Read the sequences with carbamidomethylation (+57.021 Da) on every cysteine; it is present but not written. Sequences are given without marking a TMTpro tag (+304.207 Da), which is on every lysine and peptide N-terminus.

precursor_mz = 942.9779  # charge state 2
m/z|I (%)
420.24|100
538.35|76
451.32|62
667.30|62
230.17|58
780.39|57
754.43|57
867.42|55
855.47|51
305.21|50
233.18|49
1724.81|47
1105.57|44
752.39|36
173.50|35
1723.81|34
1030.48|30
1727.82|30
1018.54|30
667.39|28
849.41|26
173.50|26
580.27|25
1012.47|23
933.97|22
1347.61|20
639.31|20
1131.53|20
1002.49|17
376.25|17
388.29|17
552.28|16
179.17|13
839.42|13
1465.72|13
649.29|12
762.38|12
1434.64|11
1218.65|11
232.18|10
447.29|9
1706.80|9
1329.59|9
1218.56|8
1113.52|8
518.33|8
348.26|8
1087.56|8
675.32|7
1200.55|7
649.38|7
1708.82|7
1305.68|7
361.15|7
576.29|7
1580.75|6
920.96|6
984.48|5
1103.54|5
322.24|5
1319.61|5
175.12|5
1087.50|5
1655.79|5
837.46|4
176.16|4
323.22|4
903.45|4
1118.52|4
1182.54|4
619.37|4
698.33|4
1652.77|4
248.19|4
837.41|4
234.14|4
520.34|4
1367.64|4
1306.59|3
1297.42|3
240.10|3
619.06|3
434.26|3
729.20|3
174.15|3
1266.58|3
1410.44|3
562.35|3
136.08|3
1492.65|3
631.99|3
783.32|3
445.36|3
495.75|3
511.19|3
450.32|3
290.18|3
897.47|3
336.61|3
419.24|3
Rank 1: DCSLSYTSESK
Reliability: very high
Alternative assignments: none close
PTMs: only the fixed ones | Monoisotopic mass: 1883.9432 Da | Intensity explained: 67% | Bond coverage: 10 of 10 | Protein match: Fibulin-1 (Fbln1, D3ZQ25) | Residues: 49-59 | Measured neutral mass: 1883.941 Da
Peak annotations:
  136.08 immonium Y
  305.21 whole tag
  361.15 internal-CSL
  419.24 y5-18^2
  420.24 b1
  451.32 y1
  520.34 y2-18
  538.35 y2
  552.28 a2
  580.27 b2
  639.31 a3
  649.29 b3-18
  649.38 y3-18
  667.30 b3
  667.39 y3
  752.39 a4
  754.43 y4
  762.38 b4-18
  780.39 b4
  837.46 y5-18
  839.42 a5
  849.41 b5-18
  855.47 y5
  867.42 b5
  933.97 prec-18^2
  1002.49 a6
  1012.47 b6-18
  1018.54 y6
  1030.48 b6
  1087.56 y7-18
  1103.54 a7
  1105.57 y7
  1113.52 b7-18
  1131.53 b7
  1200.55 b8-18
  1218.56 b8
  1218.65 y8
  1305.68 y9
  1319.61 a9
  1329.59 b9-18
  1347.61 b9
  1434.64 b10
  1465.72 y10

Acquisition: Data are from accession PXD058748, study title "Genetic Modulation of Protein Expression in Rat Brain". This sample is of Rattus norvegicus origin. Recorded for this sample: material: whole brain. Proteolysis: trypsin. The instrument was Orbitrap Fusion, and the fragmentation method was HCD.